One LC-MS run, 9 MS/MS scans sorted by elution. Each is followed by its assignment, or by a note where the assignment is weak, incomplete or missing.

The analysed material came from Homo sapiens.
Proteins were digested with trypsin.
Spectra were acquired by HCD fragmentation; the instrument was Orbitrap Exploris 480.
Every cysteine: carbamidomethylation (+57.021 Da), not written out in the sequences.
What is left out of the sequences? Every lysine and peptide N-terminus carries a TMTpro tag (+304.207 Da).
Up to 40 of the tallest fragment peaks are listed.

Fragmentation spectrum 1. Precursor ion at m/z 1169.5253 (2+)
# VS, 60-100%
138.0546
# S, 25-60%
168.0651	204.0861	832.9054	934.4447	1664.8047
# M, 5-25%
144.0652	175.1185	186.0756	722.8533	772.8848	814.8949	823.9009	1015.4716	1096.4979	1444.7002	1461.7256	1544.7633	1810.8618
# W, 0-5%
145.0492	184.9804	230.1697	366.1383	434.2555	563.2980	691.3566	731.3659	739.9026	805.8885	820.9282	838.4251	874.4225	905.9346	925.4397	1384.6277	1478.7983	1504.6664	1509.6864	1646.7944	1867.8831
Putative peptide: EEQFN[Glycan:HexNAc2Hex2Fuc1]STFR
ID confidence: probable
Elemental formula: C92[13C]7H153N17[15N]2O45; Bond coverage: 5 of 8; Neutral mass: 2337.036 Da; Residues whose order the peaks leave open: N5-F8
Interpreted peaks:
  175.1185 y1
  434.2555 b1
  563.2980 b2
  691.3566 b3
  838.4251 b4
  138.0546 HexNAc fragment
  144.0652 HexNAc fragment
  168.0651 HexNAc-2H2O
  186.0756 HexNAc-H2O
  204.0861 HexNAc
  366.1383 HexHexNAc
  731.3659 Y0^2+
  832.9054 Y1^2+
  905.9346 Y1+Fuc^2+
  1015.4716 Y3^2+
  1096.4979 Y4^2+
  1461.7256 Y0
  1664.8047 Y1
  1810.8618 Y1+Fuc
  1867.8831 Y2

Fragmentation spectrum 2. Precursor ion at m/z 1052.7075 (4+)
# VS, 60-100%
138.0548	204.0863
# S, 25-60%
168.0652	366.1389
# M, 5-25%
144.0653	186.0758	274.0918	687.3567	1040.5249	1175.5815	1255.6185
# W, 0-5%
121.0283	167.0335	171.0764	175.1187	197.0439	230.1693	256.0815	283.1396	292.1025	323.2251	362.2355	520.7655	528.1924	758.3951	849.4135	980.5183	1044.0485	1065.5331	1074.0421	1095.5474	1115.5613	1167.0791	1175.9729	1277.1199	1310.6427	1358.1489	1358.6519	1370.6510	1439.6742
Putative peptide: NATSVDSGAPGGAAPGGPGFR, glycosylated (about 2061 Da of glycan, composition uncertain)
ID confidence: probable
Neutral mass: 4206.801 Da
Interpreted peaks:
  175.1187 y1
  687.3567 y7
  758.3951 y8
  1040.5249 y12
  520.7655 y12^2+
  1255.6185 y15
  1370.6510 y16
  138.0548 HexNAc fragment
  144.0653 HexNAc fragment
  168.0652 HexNAc-2H2O
  186.0758 HexNAc-H2O
  204.0863 HexNAc
  366.1389 HexHexNAc
  528.1924 Hex2HexNAc
  1074.0421 Y0^2+
  1175.5815 Y1^2+
  1277.1199 Y2^2+
  1358.1489 Y3^2+
  283.1396 int. GAPG
  1358.6519 Y3^2+ 13C

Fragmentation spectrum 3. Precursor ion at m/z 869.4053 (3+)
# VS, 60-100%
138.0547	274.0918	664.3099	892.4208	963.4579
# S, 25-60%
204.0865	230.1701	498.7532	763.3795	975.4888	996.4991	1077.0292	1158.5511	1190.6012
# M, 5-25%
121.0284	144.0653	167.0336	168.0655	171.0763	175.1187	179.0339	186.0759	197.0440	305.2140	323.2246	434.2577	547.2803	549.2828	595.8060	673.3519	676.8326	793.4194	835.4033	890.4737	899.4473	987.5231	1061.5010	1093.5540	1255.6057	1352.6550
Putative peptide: EDDVEAPPPPEPT[Glycan:O-HexNAc1Hex1NeuAc1]PR
ID confidence: probable
Elemental formula: C104[13C]7H173N21[15N]2O48; Bond coverage: 9 of 14; Neutral mass: 2605.194 Da; Residues whose order the peaks leave open: P9-P14
Interpreted peaks:
  175.1187 y1
  793.4194 y7
  890.4737 y8
  987.5231 y9
  434.2577 b1
  549.2828 b2
  664.3099 b3
  763.3795 b4
  892.4208 b5
  963.4579 b6
  138.0547 HexNAc fragment
  144.0653 HexNAc fragment
  168.0655 HexNAc-2H2O
  186.0759 HexNAc-H2O
  204.0865 HexNAc
  274.0918 NeuAc-H2O
  975.4888 Y0^2+
  1077.0292 Y1^2+
  305.2140 intact tag

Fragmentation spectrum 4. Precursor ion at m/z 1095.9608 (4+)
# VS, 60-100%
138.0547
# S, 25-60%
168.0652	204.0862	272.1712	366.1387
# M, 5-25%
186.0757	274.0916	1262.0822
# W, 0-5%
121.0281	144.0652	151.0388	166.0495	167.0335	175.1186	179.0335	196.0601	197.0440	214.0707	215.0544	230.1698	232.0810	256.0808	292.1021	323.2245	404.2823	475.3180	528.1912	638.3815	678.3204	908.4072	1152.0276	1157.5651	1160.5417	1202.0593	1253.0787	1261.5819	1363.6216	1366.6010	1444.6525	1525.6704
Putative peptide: VAYSNDSANWTEYQDPR, glycosylated (about 2061 Da of glycan, composition uncertain)
ID confidence: probable
Neutral mass: 4379.814 Da
Interpreted peaks:
  175.1186 y1
  272.1712 y2
  678.3204 y5
  908.4072 y7
  1366.6010 y11
  404.2823 b1
  475.3180 b2
  638.3815 b3
  138.0547 HexNAc fragment
  144.0652 HexNAc fragment
  168.0652 HexNAc-2H2O
  186.0757 HexNAc-H2O
  204.0862 HexNAc
  366.1387 HexHexNAc
  528.1912 Hex2HexNAc
  1160.5417 Y0^2+
  1262.0822 Y1^2+
  1363.6216 Y2^2+
  1444.6525 Y3^2+
  1525.6704 Y4^2+

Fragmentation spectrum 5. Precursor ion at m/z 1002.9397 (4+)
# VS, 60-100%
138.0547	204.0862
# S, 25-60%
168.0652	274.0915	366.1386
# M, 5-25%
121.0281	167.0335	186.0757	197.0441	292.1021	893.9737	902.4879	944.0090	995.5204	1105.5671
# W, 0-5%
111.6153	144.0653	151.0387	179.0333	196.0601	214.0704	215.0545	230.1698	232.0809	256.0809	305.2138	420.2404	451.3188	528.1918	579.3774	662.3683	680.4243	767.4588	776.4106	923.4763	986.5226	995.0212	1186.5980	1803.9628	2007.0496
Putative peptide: DIENFN[Glycan:HexNAc4Hex5NeuAc2]STQK
ID confidence: probable
Elemental formula: C150[13C]14H264N22[15N]4O87; Bond coverage: 8 of 9; Neutral mass: 4007.730 Da; Residues whose order the peaks leave open: I2-E3
Interpreted peaks:
  451.3188 y1
  579.3774 y2
  680.4243 y3
  767.4588 y4
  420.2404 b1
  662.3683 b3
  776.4106 b4
  923.4763 b5
  138.0547 HexNAc fragment
  144.0653 HexNAc fragment
  168.0652 HexNAc-2H2O
  186.0757 HexNAc-H2O
  204.0862 HexNAc
  274.0915 NeuAc-H2O
  292.1021 NeuAc
  366.1386 HexHexNAc
  528.1918 Hex2HexNAc
  902.4879 Y0^2+
  1105.5671 Y2^2+
  1186.5980 Y3^2+
  1803.9628 Y0
  2007.0496 Y1
  305.2138 intact tag

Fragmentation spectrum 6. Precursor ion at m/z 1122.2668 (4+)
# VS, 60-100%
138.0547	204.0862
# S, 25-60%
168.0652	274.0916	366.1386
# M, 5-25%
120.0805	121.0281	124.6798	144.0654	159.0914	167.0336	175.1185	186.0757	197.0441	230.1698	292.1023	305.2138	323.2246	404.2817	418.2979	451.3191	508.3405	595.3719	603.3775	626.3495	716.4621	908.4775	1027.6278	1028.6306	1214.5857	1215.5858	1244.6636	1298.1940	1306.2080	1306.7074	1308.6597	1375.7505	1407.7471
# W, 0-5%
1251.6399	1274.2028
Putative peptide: VSVNTAN[Glycan:HexNAc3Hex6NeuAc1]VTLGPQLM[Oxidation]EVTVYR as its M+2 isotope
ID confidence: probable
Elemental formula: C179[13C]7H308N32[15N]2O89S; Bond coverage: 4 of 20; Neutral mass: 4485.038 Da (M+2 peak); Residues whose order the peaks leave open: S2-L10, P12-Y20
Interpreted peaks:
  175.1185 y1
  1251.6399 y10
  1308.6597 y11
  404.2817 b1
  1244.6636 y11-64
  138.0547 HexNAc fragment
  144.0654 HexNAc fragment
  168.0652 HexNAc-2H2O
  186.0757 HexNAc-H2O
  204.0862 HexNAc
  274.0916 NeuAc-H2O
  292.1023 NeuAc
  366.1386 HexHexNAc
  1306.2080 Y0^2+
  1407.7471 Y1^2+
  305.2138 intact tag
  1306.7074 Y0^2+ 13C

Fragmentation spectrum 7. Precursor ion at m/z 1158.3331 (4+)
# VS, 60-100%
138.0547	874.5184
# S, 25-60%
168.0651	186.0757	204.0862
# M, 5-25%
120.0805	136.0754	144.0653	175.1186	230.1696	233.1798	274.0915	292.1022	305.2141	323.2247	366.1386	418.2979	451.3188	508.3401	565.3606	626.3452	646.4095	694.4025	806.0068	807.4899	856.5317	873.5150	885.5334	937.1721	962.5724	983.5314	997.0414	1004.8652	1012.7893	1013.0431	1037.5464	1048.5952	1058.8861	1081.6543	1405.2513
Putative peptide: no peptide assigned
Neutral mass: 4629.303 Da

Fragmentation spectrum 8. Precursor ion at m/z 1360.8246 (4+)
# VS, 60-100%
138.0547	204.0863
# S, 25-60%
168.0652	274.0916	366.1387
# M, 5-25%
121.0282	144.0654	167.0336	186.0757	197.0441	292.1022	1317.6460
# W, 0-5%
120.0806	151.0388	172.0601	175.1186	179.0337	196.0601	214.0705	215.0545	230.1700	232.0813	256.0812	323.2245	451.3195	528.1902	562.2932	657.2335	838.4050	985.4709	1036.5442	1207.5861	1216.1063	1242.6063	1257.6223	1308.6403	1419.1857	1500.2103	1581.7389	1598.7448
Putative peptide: ENLTAPGSDSAVFFEQGTTR carrying about 3009 Da of N-glycan of unsettled composition
ID confidence: probable
Neutral mass: 5439.269 Da
Interpreted peaks:
  175.1186 y1
  562.2932 y5
  838.4050 y7
  985.4709 y8
  1242.6063 y11
  1598.7448 y15
  138.0547 HexNAc fragment
  144.0654 HexNAc fragment
  168.0652 HexNAc-2H2O
  186.0757 HexNAc-H2O
  204.0863 HexNAc
  274.0916 NeuAc-H2O
  292.1022 NeuAc
  366.1387 HexHexNAc
  528.1902 Hex2HexNAc
  657.2335 HexHexNAcNeuAc
  1216.1063 Y0^2+
  1317.6460 Y1^2+
  1419.1857 Y2^2+
  1500.2103 Y3^2+
  120.0806 imm(F)

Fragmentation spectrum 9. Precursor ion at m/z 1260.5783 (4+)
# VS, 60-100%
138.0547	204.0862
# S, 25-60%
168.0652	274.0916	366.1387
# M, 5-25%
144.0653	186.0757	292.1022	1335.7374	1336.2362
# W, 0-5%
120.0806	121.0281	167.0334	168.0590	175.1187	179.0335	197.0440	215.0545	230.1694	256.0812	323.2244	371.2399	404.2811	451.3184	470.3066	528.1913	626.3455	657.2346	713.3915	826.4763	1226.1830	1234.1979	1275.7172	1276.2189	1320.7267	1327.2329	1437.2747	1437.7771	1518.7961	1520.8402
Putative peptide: VSN[Glycan:HexNAc5Hex6NeuAc2]QTLSLFFTVLQDVPVR as its M+2 isotope
ID confidence: probable
Elemental formula: C205[13C]7H343N33[15N]2O103; Bond coverage: 8 of 18; Neutral mass: 5038.284 Da (M+2 peak); Residues whose order the peaks leave open: S2-L6, S7-L8, F9-V12, Q14-D15, P17-V18
Interpreted peaks:
  175.1187 y1
  371.2399 y3
  470.3066 y4
  713.3915 y6
  826.4763 y7
  1320.7267 y11
  1520.8402 y13
  404.2811 b1
  138.0547 HexNAc fragment
  144.0653 HexNAc fragment
  168.0652 HexNAc-2H2O
  186.0757 HexNAc-H2O
  204.0862 HexNAc
  274.0916 NeuAc-H2O
  292.1022 NeuAc
  366.1387 HexHexNAc
  528.1913 Hex2HexNAc
  657.2346 HexHexNAcNeuAc
  1234.1979 Y0^2+
  1335.7374 Y1^2+
  1437.2747 Y2^2+
  120.0806 imm(F)
  1336.2362 Y1^2+ 13C
  1437.7771 Y2^2+ 13C